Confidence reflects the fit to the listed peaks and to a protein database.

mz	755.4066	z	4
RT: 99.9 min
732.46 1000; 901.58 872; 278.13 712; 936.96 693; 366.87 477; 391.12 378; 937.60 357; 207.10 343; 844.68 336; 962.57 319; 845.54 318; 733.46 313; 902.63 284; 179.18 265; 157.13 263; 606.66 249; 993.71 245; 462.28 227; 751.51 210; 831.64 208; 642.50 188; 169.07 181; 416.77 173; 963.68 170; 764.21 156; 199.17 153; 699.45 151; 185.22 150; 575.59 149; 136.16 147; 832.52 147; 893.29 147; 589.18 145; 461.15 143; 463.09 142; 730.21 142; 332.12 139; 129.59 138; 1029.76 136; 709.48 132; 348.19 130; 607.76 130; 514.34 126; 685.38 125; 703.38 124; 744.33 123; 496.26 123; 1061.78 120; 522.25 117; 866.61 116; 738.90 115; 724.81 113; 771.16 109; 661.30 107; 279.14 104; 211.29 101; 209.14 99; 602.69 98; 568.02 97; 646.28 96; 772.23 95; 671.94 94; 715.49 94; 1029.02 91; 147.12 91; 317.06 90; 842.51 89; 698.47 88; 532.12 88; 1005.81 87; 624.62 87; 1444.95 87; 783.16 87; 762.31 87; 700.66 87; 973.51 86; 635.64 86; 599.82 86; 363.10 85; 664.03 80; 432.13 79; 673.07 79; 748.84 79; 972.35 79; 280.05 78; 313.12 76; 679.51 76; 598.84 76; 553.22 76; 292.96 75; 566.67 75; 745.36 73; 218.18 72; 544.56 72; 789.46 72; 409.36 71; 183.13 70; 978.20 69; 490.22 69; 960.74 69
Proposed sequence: AIFEAAVQAAKDTGAPVTSEVMVPLVFTR - high
Mods: none; Monoisotopic mass: 3017.5896 Da; Error: +2.5 ppm; Cleavages seen: 12 of 28; Precursor neutral mass: 3017.597 Da; Residues whose order the peaks leave open: A1-I2, A5-A9, K11-A15, P16-E20, V26-R29
Explained peaks:
732.46	y6
901.58	b9
366.87	y6++
962.57	y8
733.46	y6 iso1
157.13	a2 or y1-H2O
831.64	y7
963.68	y8 iso1
185.22	b2
461.15	b4
332.12	b3
514.34	b5-H2O
1061.78	y9
522.25	y4
715.49	y6-NH3
1029.02	b21++
1444.95	b15
635.64	y5
972.35	b10

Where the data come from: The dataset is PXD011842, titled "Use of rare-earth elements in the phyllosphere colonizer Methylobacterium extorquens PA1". Derived from Methylorubrum extorquens PA1. The sample: strain: PA1; material: bacterial cells. Protease used: trypsin. Which instrument and fragmentation? Orbitrap Fusion and HCD. Expect fragment mass errors of up to 0.5 m/z.